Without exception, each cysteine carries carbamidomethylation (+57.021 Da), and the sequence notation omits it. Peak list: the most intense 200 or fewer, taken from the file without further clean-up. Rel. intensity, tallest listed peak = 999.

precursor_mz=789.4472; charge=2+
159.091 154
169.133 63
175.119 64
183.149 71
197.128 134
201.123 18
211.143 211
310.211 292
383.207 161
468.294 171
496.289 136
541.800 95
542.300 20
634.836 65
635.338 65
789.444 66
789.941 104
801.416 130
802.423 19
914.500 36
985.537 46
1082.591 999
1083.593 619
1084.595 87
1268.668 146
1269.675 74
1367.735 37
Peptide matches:
  LPVWPAIGQALAEGR [0.99]
Mods: none
Error: +4.6 ppm
Intensity explained: 100%
Bond coverage: 7 of 14
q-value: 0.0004
Precursor neutral mass: 1576.880 Da
What each peak is:
| m/z | ion |
|---|---|
| 159.091 | Imm-W |
| 169.133 | int(PV-CO) |
| 175.119 | y1 |
| 183.149 | a2 |
| 197.128 | int(PV) |
| 211.143 | b2 |
| 310.211 | b3 |
| 383.207 | int(PVW) |
| 468.294 | a4 |
| 496.289 | b4 |
| 541.800 | y11++ |
| 542.300 | y11++ 13C |
| 634.836 | y12++ |
| 635.338 | y12++ 13C |
| 789.444 | precursor++ |
| 789.941 | precursor++ 13C |
| 801.416 | y8 |
| 802.423 | y8 13C |
| 914.500 | y9 |
| 985.537 | y10 |
| 1082.591 | y11 |
| 1083.593 | y11 13C |
| 1084.595 | y11 13C2 |
| 1268.668 | y12 |
| 1269.675 | y12 13C |
| 1367.735 | y13 |

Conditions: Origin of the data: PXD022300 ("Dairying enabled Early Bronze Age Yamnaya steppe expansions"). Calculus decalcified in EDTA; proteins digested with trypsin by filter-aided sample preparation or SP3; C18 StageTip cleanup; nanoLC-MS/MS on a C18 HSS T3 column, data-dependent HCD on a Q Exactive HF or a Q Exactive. Experimental condition: organism: Homo sapiens; material: dental calculus (ancient). Digestion was done with trypsin. The peptides were measured on Q Exactive HF.